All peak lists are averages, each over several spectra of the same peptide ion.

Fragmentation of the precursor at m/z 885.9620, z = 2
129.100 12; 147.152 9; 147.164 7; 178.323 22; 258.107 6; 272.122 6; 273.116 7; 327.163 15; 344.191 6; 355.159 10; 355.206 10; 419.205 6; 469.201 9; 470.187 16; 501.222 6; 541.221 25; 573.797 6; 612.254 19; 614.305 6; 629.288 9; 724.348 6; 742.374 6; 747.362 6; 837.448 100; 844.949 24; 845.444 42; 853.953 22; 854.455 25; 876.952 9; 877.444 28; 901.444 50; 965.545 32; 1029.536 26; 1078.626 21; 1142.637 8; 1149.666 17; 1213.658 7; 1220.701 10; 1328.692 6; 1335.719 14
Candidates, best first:
1. QSGVDAAIKPGNTLPM(ox)R (0.90)
Modified residues: oxidation on M16; Formula: C74H127N23O25S; Calculated mass: 1769.9094 Da; Intensity explained: 76%; Species: Escherichia coli; Order not fixed by the main ion series: Q1-G3, V4-A6, P10-G11, N12-L14, P15-R17
Identified fragments: int(DAA) at 258.107, int(GVD) at 272.122, b3 at 273.116, b4-NH3 at 355.159, y3-CH4SO at 355.206, y3 at 419.205, b5-H2O at 469.201, b5-NH3 at 470.187, b6-NH3 at 541.221, b7-NH3 at 612.254, b7 at 629.288, b8-H2O at 724.348, b8 at 742.374, y6 at 747.362, y8-CH4SO at 837.448, p-CH4SO++ at 853.953, p-CH4SO++ 13C at 854.455, p-H2O++ at 876.952, p-NH3++ at 877.444, y8 at 901.444, y9-CH4SO at 965.545, y9 at 1029.536, y10-CH4SO at 1078.626, y10 at 1142.637, y11-CH4SO at 1149.666, y11 at 1213.658, y12-CH4SO at 1220.701, y13-CH4SO at 1335.719

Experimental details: This one is from Escherichia coli. Dissociation method: HCD.